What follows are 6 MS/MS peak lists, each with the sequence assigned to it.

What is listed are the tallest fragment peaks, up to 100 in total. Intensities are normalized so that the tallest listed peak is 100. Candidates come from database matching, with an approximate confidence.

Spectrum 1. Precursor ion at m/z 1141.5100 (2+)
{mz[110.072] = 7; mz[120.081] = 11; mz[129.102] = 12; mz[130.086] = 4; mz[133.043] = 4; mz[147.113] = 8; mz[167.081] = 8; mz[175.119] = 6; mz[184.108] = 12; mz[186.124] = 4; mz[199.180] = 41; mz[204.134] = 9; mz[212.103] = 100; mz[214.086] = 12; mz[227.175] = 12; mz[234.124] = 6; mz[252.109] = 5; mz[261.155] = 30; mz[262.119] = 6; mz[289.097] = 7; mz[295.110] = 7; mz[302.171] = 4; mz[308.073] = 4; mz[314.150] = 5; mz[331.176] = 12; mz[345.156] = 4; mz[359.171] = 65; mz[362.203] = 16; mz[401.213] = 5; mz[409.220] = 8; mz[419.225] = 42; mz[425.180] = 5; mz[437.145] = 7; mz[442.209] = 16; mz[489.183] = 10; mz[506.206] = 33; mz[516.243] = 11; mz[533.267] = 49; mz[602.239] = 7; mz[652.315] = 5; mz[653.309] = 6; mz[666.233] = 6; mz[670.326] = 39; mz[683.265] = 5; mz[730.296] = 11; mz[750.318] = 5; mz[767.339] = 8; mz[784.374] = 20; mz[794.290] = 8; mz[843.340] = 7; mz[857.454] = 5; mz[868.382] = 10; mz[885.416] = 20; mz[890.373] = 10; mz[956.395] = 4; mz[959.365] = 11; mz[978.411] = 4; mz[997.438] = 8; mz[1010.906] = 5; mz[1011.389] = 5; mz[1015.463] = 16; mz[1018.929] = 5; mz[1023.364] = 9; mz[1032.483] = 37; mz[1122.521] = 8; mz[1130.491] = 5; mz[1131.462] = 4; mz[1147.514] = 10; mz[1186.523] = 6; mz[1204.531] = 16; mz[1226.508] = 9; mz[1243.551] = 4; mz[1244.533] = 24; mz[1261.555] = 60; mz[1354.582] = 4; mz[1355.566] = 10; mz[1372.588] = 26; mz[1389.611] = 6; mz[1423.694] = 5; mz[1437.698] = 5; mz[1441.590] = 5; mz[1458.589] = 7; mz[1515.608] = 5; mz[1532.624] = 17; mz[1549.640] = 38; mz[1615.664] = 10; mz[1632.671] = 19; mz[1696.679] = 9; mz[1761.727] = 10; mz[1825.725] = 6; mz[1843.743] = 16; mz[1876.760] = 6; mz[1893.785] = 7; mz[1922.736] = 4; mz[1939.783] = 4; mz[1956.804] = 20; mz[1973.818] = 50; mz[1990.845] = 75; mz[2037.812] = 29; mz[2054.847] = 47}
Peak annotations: {"147.113": "y1 +K", "204.134": "y2 +G", "261.155": "y3 +G", "362.203": "y4 +T", "419.225": "y5 +G", "533.267": "y6 +N", "670.326": "y7 +H", "784.374": "y8 +N", "885.416": "y9 +T", "1032.483": "y10 +F", "1147.514": "y11 +D", "1204.531": "y12 +G", "1261.555": "y13 +G", "1389.611": "y14 +Q", "1549.640": "y15 +C(+57.02)", "1696.679": "y16 +M(+15.99)", "1843.743": "y17 +F", "2054.847": "y19 +PN", "227.175": "b2 +II", "129.102": "y1-H2O", "130.086": "y1-NH3", "186.124": "y2-H2O", "401.213": "y5-H2O", "516.243": "y6-NH3", "652.315": "y7-H2O", "767.339": "y8-NH3", "1015.463": "y10-NH3", "1130.491": "y11-NH3", "1186.523": "y12-H2O", "1243.551": "y13-H2O", "1244.533": "y13-NH3", "1372.588": "y14-NH3", "1532.624": "y15-NH3", "1632.671": "y16-CH4SO", "1825.725": "y17-H2O", "1893.785": "y18-CH4SO", "1939.783": "y18-H2O", "1990.845": "y19-CH4SO", "2037.812": "y19-NH3", "1018.929": "y19-H2O²⁺", "199.180": "a2", "184.108": "int(PN-CO)", "212.103": "int(PN)", "234.124": "int(NF-CO)", "252.109": "int(NH)", "262.119": "int(NF)", "289.097": "int(C(+57.02)Q)", "295.110": "int(FM(+15.99))", "308.073": "int(M(+15.99)C(+57.02))", "359.171": "int(PNF)", "506.206": "int(PNFM(+15.99))", "666.233": "int(PNFM(+15.99)C(+57.02))", "794.290": "int(PNFM(+15.99)C(+57.02)Q)", "110.072": "Imm-H", "120.081": "Imm-F", "133.043": "Imm-C(cam)"}
Peptide call: IIPNFM(+15.99)C(+57.02)QGGDFTNHNGTGGK as its M+1 isotope
Conf.: 0.95
Alternative assignments: IIPDFM(+15.99)C(+57.02)QGGDFTNHNGTGGK 0.05
Another sequence also explains some of the peaks.
Formula: C96H145N29O32S2
Neutral mass: 2281.005 Da (M+1 peak)
Order taken from the database: P3-N4

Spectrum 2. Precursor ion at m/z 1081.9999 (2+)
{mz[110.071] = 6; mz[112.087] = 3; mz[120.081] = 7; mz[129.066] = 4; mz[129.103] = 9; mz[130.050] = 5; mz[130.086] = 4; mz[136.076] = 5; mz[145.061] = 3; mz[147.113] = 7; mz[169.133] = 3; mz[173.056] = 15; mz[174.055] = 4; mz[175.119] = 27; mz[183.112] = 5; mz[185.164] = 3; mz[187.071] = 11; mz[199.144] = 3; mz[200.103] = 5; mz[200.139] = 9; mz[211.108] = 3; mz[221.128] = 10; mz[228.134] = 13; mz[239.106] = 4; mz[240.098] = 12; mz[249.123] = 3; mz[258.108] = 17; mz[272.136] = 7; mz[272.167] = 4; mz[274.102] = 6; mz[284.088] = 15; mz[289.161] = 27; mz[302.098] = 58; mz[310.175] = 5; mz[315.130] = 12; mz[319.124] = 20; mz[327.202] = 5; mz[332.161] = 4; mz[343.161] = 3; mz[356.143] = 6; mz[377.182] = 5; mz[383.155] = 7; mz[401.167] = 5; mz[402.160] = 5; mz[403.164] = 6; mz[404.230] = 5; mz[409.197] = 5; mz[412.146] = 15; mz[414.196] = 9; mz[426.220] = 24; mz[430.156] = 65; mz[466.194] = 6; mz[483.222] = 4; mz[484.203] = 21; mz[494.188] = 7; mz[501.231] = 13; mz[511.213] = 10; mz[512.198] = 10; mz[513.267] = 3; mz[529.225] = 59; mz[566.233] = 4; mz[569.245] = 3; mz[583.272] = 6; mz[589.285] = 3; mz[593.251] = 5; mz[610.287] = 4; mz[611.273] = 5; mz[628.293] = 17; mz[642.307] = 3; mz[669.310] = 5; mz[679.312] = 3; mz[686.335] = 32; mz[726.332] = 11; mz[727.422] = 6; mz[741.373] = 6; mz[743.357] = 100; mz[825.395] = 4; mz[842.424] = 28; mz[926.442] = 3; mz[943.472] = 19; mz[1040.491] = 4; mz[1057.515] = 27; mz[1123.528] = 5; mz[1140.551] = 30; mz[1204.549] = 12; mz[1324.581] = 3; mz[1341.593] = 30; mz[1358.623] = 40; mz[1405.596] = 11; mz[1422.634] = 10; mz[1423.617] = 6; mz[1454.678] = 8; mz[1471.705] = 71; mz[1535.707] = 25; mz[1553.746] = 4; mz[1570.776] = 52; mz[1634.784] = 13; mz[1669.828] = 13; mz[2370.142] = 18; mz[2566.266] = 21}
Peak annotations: {"175.119": "y1 +R", "289.161": "y2 +N", "426.220": "y3 +H", "589.285": "y4 +Y", "686.335": "y5 +P", "743.357": "y6 +G", "842.424": "y7 +V", "943.472": "y8 +T", "1057.515": "y9 +N", "1204.549": "y10 +M(+15.99)", "1535.707": "y12 +LW(+31.99)", "1634.784": "y13 +V", "173.056": "b2 +DG", "302.098": "b3 +E", "430.156": "b4 +Q", "529.225": "b5 +V", "628.293": "b6 +V", "741.373": "b7 +L", "272.136": "y2-NH3", "409.197": "y3-NH3", "669.310": "y5-NH3", "726.332": "y6-NH3", "825.395": "y7-NH3", "926.442": "y8-NH3", "1040.491": "y9-NH3", "1140.551": "y10-CH4SO", "1358.623": "y11-CH4SO", "1405.596": "y11-NH3", "1471.705": "y12-CH4SO", "1570.776": "y13-CH4SO", "284.088": "b3-H2O", "412.146": "b4-H2O", "511.213": "b5-H2O", "512.198": "b5-NH3", "610.287": "b6-H2O", "145.061": "a2", "274.102": "a3", "402.160": "a4", "501.231": "a5", "187.071": "int(GE)", "199.144": "int(VV)", "200.139": "int(QV-CO)", "228.134": "int(QV)", "240.098": "int(EQ-H2O)", "258.108": "int(EQ)", "315.130": "int(GEQ)", "327.202": "int(QVV)", "332.161": "int(LW(+31.99))", "414.196": "int(GEQV)", "110.071": "Imm-H", "112.087": "Imm-R-NH3", "136.076": "Imm-Y"}
Peptide call: DGEQVVLW(+31.99)M(+15.99)NTVGPYHNR
Conf.: 0.90
Formula: C93H139N27O31S
Protein match: Transmembrane 9 superfamily member (LOC118269116, A0A9R0D4G3)
Neutral mass: 2161.985 Da
Order taken from the database: D1-G2

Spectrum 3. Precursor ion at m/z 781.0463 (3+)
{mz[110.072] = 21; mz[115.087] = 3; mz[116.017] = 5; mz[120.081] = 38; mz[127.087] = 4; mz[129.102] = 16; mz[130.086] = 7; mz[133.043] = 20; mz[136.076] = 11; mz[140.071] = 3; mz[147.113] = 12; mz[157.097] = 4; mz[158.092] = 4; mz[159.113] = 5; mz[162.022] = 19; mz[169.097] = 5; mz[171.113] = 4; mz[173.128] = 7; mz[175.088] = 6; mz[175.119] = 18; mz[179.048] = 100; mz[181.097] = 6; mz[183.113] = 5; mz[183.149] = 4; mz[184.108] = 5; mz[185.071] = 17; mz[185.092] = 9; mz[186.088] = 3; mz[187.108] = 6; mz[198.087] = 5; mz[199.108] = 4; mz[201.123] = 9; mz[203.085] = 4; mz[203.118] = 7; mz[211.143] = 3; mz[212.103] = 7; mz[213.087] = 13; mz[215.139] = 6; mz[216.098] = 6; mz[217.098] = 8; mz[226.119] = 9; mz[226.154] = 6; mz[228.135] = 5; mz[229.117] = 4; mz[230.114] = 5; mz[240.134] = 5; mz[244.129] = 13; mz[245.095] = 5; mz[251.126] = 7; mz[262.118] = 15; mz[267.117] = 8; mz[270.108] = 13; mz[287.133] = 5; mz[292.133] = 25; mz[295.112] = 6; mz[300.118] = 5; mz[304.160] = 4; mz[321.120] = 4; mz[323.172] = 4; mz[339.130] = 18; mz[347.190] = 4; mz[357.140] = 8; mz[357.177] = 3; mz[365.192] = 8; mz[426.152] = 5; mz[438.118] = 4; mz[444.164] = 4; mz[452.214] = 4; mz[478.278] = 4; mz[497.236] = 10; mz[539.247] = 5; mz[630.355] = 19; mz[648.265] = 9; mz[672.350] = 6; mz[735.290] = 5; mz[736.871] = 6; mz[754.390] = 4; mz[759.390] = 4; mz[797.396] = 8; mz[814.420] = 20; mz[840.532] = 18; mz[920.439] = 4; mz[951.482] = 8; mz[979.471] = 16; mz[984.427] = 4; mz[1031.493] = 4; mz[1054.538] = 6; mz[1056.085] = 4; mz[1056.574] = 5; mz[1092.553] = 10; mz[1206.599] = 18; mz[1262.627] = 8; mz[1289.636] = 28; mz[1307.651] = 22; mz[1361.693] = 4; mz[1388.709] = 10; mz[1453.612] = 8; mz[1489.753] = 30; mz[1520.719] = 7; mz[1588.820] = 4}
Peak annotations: {"179.048": "y1 +C(+57.02)", "292.133": "y2 +L", "648.265": "y6", "735.290": "y7 +S", "228.135": "b2 +IN", "365.192": "b3 +H", "478.278": "b4 +L", "672.350": "b6 +GH", "759.390": "b7 +S", "979.471": "b9 +GY", "1092.553": "b10 +L", "1206.599": "b11 +N", "1307.651": "b12 +T", "754.390": "b14²⁺ +VT", "1289.636": "b12-H2O", "1388.709": "b13-H2O", "1489.753": "b14-H2O", "1588.820": "b15-H2O", "951.482": "a9", "270.108": "int(PDG)", "300.118": "int(SPD)", "357.140": "int(SPDG)", "110.072": "Imm-H", "133.043": "Imm-C(cam)", "136.076": "Imm-Y"}
Peptide call: INHLGHSGYLNTVTVSPDGSLC(+57.02)
Conf.: 0.99
Formula: C100H157N29O34S
Protein match: Small ribosomal subunit protein RACK1 (LOC118272196, A0A2H1WAA4)
Neutral mass: 2340.117 Da
Termini: one end was not made by the enzyme
Order taken from the database: I1-N2, G5-H6, G8-Y9, V13-T14, P17-S20

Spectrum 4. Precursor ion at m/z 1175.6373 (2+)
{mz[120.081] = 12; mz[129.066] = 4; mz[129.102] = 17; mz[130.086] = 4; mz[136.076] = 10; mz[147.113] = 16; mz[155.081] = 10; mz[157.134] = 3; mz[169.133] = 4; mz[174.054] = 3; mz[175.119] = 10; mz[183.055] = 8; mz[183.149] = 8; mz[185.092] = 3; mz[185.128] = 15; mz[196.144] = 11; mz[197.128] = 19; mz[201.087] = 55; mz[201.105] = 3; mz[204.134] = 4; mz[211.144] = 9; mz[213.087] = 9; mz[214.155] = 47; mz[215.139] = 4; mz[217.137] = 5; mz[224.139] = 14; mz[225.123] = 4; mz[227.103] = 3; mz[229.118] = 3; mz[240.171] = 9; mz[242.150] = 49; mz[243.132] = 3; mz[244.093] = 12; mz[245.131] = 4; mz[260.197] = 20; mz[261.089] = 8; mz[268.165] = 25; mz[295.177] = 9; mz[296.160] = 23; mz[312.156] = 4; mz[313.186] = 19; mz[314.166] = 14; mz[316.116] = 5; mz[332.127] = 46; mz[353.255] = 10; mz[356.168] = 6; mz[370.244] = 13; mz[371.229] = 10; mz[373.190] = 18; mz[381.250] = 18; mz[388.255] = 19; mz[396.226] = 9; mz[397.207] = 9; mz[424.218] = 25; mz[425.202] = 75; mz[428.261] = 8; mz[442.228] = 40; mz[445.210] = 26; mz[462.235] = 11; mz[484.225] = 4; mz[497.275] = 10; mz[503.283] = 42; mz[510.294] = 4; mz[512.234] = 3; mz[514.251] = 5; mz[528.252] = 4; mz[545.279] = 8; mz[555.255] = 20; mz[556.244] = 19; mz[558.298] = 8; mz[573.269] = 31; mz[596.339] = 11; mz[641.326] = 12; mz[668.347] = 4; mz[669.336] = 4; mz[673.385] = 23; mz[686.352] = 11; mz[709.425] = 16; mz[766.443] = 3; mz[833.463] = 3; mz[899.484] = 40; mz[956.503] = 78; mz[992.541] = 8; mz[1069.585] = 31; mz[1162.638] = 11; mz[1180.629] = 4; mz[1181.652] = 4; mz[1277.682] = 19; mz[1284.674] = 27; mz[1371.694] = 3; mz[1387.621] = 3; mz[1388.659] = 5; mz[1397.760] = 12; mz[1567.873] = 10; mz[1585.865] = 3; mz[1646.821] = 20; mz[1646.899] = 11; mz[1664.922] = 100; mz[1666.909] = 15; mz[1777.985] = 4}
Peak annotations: {"147.113": "y1 +K", "260.197": "y2 +L", "388.255": "y3 +Q", "503.283": "y4 +N(+0.98)", "673.385": "y6 +GL", "899.484": "y8 +PE", "956.503": "y9 +G", "1069.585": "y10 +L", "1284.674": "y12 +SQ", "1397.760": "y13 +L", "1567.873": "y15 +GI", "1664.922": "y16 +P", "1777.985": "y17 +L", "242.150": "b2 +QI", "313.186": "b3 +A", "442.228": "b4 +E", "573.269": "b5 +M", "686.352": "b6 +L", "129.102": "y1-H2O", "130.086": "y1-NH3", "370.244": "y3-H2O", "371.229": "y3-NH3", "1180.629": "y11-NH3", "1646.899": "y16-H2O", "224.139": "b2-H2O", "225.123": "b2-NH3", "295.177": "b3-H2O", "296.160": "b3-NH3", "424.218": "b4-H2O", "425.202": "b4-NH3", "555.255": "b5-H2O", "556.244": "b5-NH3", "668.347": "b6-H2O", "669.336": "b6-NH3", "214.155": "a2", "155.081": "int(PG)", "157.134": "int(IA-CO)", "183.149": "int(LP-CO)", "185.128": "int(IA)", "201.087": "int(AE)", "211.144": "int(LP)", "217.137": "int(ML-CO)", "227.103": "int(PE)", "229.118": "int(LN(+0.98))", "244.093": "int(N(+0.98)Q)", "245.131": "int(ML)", "261.089": "int(EM)", "268.165": "int(LPG)", "332.127": "int(AEM)", "381.250": "int(LPGI)", "396.226": "int(QLGP)", "397.207": "int(LGPE)", "445.210": "int(IAEM)", "512.234": "int(PEGLN(+0.98))", "596.339": "int(PGILSQ)"}
Peptide call: QIAEMLPGILSQLGPEGLN(+0.98)QLK
Conf.: 0.99
Formula: C104H176N26O33S
Neutral mass: 2349.260 Da
Order taken from the database: Q1-I2, G8-I9, S11-Q12, P15-E16, G17-L18

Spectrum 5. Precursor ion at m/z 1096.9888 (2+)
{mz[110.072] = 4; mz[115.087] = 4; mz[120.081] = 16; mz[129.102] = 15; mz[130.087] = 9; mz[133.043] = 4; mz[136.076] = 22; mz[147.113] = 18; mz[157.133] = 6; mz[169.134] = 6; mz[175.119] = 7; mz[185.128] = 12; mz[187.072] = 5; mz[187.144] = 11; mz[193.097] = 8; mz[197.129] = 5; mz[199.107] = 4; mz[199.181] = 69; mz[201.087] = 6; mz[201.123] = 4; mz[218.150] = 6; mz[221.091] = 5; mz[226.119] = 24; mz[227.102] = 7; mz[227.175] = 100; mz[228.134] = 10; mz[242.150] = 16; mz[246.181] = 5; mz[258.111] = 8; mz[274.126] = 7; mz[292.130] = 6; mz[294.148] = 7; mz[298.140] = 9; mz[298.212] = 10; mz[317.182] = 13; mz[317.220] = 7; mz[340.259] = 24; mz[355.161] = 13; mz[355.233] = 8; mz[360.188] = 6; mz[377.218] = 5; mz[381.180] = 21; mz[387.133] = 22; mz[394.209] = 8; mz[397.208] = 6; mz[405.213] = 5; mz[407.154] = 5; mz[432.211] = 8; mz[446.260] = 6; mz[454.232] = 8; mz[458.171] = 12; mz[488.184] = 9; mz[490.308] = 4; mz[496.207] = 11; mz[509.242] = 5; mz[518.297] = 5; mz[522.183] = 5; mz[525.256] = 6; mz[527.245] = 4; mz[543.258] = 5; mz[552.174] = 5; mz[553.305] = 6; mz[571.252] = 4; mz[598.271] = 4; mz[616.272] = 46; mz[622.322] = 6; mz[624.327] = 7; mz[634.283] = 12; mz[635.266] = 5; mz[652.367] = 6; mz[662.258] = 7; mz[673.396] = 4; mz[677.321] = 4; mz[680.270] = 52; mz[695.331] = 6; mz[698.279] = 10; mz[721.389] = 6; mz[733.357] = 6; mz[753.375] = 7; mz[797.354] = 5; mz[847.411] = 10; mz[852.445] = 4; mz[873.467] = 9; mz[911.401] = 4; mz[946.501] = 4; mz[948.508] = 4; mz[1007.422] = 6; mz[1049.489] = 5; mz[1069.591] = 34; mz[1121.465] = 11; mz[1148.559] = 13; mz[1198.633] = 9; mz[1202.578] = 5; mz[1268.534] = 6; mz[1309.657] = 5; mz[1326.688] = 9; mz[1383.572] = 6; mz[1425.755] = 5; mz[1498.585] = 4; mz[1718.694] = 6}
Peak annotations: {"147.113": "y1 +K", "294.148": "y2 +M(+15.99)", "381.180": "y3 +S", "496.207": "y4 +D", "698.279": "y5 +W(+15.99)", "797.354": "y6 +V", "911.401": "y7 +N", "227.175": "b2 +LL", "340.259": "b3 +L", "129.102": "y1-H2O", "130.087": "y1-NH3", "317.182": "y3-CH4SO", "432.211": "y4-CH4SO", "634.283": "y5-CH4SO", "680.270": "y5-H2O", "733.357": "y6-CH4SO", "1007.422": "y8-CH4SO", "1121.465": "y9-CH4SO", "1268.534": "y10-CH4SO", "1383.572": "y11-CH4SO", "1498.585": "y12-CH4SO", "199.181": "a2", "242.150": "int(LAG)", "292.130": "int(AGY)", "298.212": "int(LLA)", "355.233": "int(LLAG)", "405.213": "int(LAGY)", "407.154": "int(AGYD)", "552.174": "int(W(+15.99)DSM(+15.99))", "120.081": "Imm-F", "133.043": "Imm-C(cam)", "136.076": "Imm-Y"}
Peptide call: LLLAGYDDFNC(+57.02)NVW(+15.99)DSM(+15.99)K
Conf.: 0.90
Formula: C96H141N23O32S2
Neutral mass: 2191.963 Da
Order taken from the database: A4-C11

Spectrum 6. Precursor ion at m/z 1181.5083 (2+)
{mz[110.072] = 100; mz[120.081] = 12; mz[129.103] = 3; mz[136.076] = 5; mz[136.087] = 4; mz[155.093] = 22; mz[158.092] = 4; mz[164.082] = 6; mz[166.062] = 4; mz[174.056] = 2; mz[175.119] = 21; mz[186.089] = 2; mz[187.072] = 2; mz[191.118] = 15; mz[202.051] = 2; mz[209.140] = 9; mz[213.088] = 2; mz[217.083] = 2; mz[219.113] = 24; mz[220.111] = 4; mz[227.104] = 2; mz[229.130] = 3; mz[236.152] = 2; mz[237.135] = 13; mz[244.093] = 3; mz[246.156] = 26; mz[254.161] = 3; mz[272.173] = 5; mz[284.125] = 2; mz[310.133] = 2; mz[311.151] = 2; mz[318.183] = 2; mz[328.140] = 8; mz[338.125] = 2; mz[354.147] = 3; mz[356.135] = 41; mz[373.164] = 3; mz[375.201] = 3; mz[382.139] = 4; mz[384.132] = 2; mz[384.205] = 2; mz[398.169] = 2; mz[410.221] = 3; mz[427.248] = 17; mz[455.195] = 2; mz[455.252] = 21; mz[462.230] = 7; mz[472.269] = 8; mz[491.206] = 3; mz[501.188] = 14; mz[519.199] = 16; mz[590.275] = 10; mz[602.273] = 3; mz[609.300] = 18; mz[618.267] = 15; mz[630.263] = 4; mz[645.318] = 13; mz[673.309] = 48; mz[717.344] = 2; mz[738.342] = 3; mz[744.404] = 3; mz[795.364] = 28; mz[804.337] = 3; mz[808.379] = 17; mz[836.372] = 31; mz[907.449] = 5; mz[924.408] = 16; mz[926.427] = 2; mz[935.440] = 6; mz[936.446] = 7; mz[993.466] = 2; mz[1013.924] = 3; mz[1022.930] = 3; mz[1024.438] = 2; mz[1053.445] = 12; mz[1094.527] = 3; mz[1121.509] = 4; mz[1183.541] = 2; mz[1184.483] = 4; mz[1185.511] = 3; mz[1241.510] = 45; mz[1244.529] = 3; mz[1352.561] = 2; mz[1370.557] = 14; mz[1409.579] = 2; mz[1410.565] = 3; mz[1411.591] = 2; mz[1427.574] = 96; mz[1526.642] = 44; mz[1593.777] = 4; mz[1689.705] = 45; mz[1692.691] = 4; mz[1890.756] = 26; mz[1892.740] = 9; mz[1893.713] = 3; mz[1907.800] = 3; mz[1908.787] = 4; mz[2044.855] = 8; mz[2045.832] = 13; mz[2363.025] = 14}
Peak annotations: {"175.119": "y1 +R", "246.156": "y2 +A", "375.201": "y3 +E", "462.230": "y4 +S", "609.300": "y5 +F", "738.342": "y6 +E", "795.364": "y7 +G", "924.408": "y8 +E", "1053.445": "y9 +E", "1184.483": "y10 +M", "1241.510": "y11 +G", "1370.557": "y12 +E", "1427.574": "y13 +G", "1526.642": "y14 +V", "1689.705": "y15 +Y", "1022.930": "y17²⁺ +HW(+31.99)", "219.113": "b2 +AF", "318.183": "b3 +V", "673.309": "b5 +HW(+31.99)", "836.372": "b6 +Y", "935.440": "b7 +V", "1121.509": "b9 +GE", "158.092": "y1-NH3", "229.130": "y2-NH3", "1890.756": "y16-NH3", "1013.924": "y17-H2O²⁺", "191.118": "a2", "645.318": "a5", "808.379": "a6", "907.449": "a7", "187.072": "int(GE)", "209.140": "int(VH-CO)", "217.083": "int(SE)", "237.135": "int(VH)", "244.093": "int(GEG)", "328.140": "int(HW(+31.99)-CO)", "354.147": "int(W(+31.99)Y-CO)", "356.135": "int(HW(+31.99))", "382.139": "int(W(+31.99)Y)", "384.205": "int(FVH)", "519.199": "int(HW(+31.99)Y)", "602.273": "int(FVHW(+31.99))", "618.267": "int(VHW(+31.99)Y)", "110.072": "Imm-H", "120.081": "Imm-F", "136.076": "Imm-Y"}
Peptide call: AFVHW(+31.99)YVGEGMEEGEFSEAR
Conf.: 0.90
Formula: C105H144N26O35S
Neutral mass: 2361.002 Da
Order taken from the database: A1-F2, H4-W5

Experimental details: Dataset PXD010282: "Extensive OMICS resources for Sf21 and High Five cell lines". Species listed for the study: Spodoptera frugiperda and Trichoplusia ni. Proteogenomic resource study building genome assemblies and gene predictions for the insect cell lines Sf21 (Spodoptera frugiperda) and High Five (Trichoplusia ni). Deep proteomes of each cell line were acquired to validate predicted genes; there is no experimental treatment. Digestion was done with trypsin. Fragments with a clear isotope pattern were recalculated as singly charged ions.